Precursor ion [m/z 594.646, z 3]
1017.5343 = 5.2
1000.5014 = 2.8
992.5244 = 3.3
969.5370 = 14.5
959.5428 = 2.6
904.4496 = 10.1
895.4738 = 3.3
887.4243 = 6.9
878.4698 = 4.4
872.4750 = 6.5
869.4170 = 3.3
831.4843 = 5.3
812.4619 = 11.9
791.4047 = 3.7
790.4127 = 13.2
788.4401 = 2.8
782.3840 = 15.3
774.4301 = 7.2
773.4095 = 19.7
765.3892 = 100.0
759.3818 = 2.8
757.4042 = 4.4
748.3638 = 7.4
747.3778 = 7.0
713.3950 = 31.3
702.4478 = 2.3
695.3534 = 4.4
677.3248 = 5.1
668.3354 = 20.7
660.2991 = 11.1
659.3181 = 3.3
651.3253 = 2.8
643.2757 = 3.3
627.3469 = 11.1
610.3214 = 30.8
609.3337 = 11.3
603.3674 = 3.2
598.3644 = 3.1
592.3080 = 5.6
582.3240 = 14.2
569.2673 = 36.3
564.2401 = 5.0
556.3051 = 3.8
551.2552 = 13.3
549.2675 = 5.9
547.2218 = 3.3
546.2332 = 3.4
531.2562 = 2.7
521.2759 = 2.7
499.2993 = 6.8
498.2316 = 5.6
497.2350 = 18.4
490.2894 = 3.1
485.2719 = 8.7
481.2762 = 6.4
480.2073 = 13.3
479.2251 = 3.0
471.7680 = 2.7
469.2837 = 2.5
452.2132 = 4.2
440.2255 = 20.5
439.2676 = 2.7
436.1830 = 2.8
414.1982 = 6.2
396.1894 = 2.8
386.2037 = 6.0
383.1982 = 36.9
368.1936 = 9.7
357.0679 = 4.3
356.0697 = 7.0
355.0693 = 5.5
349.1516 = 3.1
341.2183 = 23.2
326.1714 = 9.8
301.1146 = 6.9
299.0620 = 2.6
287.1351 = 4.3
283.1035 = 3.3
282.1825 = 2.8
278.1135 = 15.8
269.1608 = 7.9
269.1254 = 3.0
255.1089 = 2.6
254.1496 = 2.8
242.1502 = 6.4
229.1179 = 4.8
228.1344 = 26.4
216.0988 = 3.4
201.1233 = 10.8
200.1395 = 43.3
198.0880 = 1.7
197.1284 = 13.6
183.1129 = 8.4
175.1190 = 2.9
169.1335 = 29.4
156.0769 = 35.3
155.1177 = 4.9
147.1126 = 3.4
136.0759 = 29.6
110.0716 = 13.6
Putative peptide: NLIQSAYNLPVEGNIH
Confidence: 0.99
Modifications: none
Elemental formula: C79H124N22O25
Theoretical neutral mass: 1780.9108 Da
Backbone bonds with an ion: 12 of 15
Source protein: Gastrin-releasing peptide receptor (GRPR, P30550)
Location: 236-251
Protein's organism: Homo sapiens
Precursor neutral mass: 1780.916 Da
Residues the ladder does not order: N1-L2, Q4-S5, G13-N14
Peaks accounted for:
mz,ion
765.3892,y7
200.1395,a2
569.2673,y5
156.0769,y1
610.3214,b6-NH3
136.0759,imm. Y
169.1335,int. PV-CO
228.1344,b2
341.2183,b3
668.3354,y6
440.2255,y4
497.2350,int. PVEGN
278.1135,int. YN
110.0716,imm. H
197.1284,int. PV
551.2552,y5-H2O
790.4127,b7
609.3337,b6-H2O
627.3469,b6
201.1233,int. VE-CO
904.4496,b8
326.1714,int. PVE
269.1608,y2
748.3638,y7-NH3
747.3778,y7-H2O
301.1146,int. EGN
887.4243,b8-NH3
242.1502,int. IQ
414.1982,int. EGNI
1017.5343,b9
229.1179,int. VE
878.4698,y8
287.1351,int. QSA
556.3051,b5
216.0988,int. QS
283.1035,int. EGN-H2O
992.5244,y9
349.1516,int. AYN
269.1254,int. QSA-H2O
436.1830,int. SAYN
1000.5014,b9-NH3
198.0880,int. QS-H2O

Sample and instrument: Source species: Homo sapiens. Peptides were fragmented with HCD.